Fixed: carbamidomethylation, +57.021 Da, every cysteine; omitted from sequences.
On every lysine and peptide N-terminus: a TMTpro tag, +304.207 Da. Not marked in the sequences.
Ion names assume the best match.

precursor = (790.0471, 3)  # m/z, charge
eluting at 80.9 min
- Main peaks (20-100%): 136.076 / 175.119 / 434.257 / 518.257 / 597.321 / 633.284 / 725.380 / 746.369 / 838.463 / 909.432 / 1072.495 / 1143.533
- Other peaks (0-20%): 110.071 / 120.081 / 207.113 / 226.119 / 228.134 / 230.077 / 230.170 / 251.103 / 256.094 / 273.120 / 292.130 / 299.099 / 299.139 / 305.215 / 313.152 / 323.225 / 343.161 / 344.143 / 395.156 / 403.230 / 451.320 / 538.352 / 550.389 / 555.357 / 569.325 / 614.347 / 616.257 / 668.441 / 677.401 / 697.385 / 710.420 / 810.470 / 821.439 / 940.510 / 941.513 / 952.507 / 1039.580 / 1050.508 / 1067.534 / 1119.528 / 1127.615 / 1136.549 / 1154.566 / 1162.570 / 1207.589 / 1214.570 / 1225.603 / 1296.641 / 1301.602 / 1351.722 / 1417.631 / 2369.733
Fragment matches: y1 +R at 175.12; y3 +LD at 403.23; y4 +D at 518.26; y5 +N(deam) at 633.28; y6 +L at 746.37; y7 +Y at 909.43; y8 +Y at 1072.50; y9 +A at 1143.53; y10 +A at 1214.57; y11 +S at 1301.60; b1 +E at 434.26; b2 +Y at 597.32; b3 +Q at 725.38; b4 +L at 838.46; b5 +N at 952.51; b6 +D at 1067.53; b7 +S at 1154.57; b8 +A at 1225.60; b9 +A at 1296.64; y2-NH3 at 273.12; y5-NH3 at 616.26; b4-NH3 at 821.44; b6-NH3 at 1050.51; b7-H2O at 1136.55; b8-H2O at 1207.59; a2 at 569.33; a3 at 697.39; a4 at 810.47; int(LN) at 228.13; int(ND) at 230.08; int(YQ) at 292.13; int(LND) at 343.16; int(LN(deam)D) at 344.14; Imm-Y at 136.08; tag ion at 305.22
Best hit: EYQLNDSAAYYLN(deam)DLDR
Confidence in the match: almost certain, 99%
Modifications: deamidation on N13
Elemental formula: C98[13C]7H155N23[15N]2O37
Precursor mass error: +0.1 ppm
Observed mass: 2367.119 Da

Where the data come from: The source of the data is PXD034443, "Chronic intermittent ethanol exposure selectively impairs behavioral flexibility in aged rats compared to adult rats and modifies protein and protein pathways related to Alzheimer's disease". The analysed material came from Rattus norvegicus. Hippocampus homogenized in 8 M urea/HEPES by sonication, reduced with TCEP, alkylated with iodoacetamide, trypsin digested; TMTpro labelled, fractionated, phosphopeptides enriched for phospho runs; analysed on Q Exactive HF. The sample: material: hippocampus; time: young adult (8 weeks old at start); tmt mix: ethanol gavage and water gavage rats; fraction: 10. Proteins were subjected to digestion with trypsin. Acquired on Q Exactive HF.